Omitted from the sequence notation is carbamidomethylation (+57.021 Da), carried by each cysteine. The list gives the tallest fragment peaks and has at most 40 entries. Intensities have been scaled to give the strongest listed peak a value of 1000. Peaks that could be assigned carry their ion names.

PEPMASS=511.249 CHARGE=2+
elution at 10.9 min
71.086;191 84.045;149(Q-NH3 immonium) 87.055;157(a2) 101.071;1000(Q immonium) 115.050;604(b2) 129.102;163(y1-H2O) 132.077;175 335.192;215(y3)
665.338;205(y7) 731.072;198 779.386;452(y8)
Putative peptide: GGQNSTAASTK [90%]
Calculated monoisotopic mass: 1020.4836 Da
Backbone bonds with an ion: 4 of 10
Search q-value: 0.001
Species: Homo sapiens
Observed mass: 1020.483 Da
Order not fixed by the main ion series: S5-A8, S9-K11

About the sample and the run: Species sampled: Homo sapiens. Recorded for this sample: strain: M9-ENL1; material: cell lysate; extract: neutravidin pull-down with biotinylated micheliolide probe. The protein sample was treated with trypsin for digestion. The instrument was Q Exactive Plus, and the fragmentation method was HCD.